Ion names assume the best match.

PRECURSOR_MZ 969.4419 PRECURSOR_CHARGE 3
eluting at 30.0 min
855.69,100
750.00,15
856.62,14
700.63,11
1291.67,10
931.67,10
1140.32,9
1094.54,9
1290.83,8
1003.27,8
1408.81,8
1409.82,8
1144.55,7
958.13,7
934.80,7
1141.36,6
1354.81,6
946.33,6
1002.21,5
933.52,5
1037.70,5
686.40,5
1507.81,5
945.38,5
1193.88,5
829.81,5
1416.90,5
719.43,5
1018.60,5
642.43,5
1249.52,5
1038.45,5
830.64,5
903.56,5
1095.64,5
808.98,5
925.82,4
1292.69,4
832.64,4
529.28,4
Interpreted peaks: y7 at 719.43, y8 at 832.64, y9 at 903.56, y10 at 1018.60, y13 at 1408.81, y14 at 1507.81, b8 at 1003.27, b12++ at 700.63, b13++ at 750.00, b14++ at 829.81, b19++ at 1094.54, b21++ at 1193.88, y13 iso1 at 1409.82
First choice: DYNDSHRDEGPLVC[+57.0215]TEDAIVVDTTGK
Certainty: 90%
Also possible: n/a
PTMs: carbamidomethylation on C14 | Molecular formula: C120H188N34O48S | Calculated monoisotopic mass: 2905.3036 Da | Backbone bonds with an ion: 9 of 25 | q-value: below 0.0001 | Stretches of unproven order: D1-D8, E9-L12, T15-E16, D22-K26

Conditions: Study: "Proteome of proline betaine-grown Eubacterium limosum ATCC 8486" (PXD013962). Organism(s): Eubacterium limosum. Experimental condition: strain: ATCC 8486; material: cells; medium: defined medium with 50 mM proline betaine; treatment: growth substrate proline betaine. Protease: trypsin. The instrument in this experiment was Orbitrap Fusion. Fragment masses are of low resolution, good to about 0.5 m/z.